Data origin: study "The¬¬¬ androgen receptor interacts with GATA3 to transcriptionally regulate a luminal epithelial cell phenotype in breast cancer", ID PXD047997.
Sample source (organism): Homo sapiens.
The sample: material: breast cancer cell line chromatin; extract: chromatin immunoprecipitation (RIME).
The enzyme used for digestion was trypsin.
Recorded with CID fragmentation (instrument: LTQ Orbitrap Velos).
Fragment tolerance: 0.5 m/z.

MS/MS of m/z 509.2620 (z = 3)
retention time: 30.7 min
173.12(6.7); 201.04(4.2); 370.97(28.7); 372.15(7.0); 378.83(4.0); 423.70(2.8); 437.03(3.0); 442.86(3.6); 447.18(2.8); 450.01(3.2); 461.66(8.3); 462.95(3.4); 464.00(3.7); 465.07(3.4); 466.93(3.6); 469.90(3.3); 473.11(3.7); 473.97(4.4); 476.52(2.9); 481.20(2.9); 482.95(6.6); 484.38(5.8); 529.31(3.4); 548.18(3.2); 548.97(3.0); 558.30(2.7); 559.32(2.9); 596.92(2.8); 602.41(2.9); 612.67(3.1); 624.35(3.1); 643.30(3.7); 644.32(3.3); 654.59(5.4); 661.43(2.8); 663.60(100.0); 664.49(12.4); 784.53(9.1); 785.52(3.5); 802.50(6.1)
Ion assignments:
- 663.60: y11(2+)
- 201.04: b2
- 370.97: b7(2+)
- 173.12: a2
Candidate peptides: {"EAAPNEELVQRNR": "80%"}
Observed mass: 1524.764 Da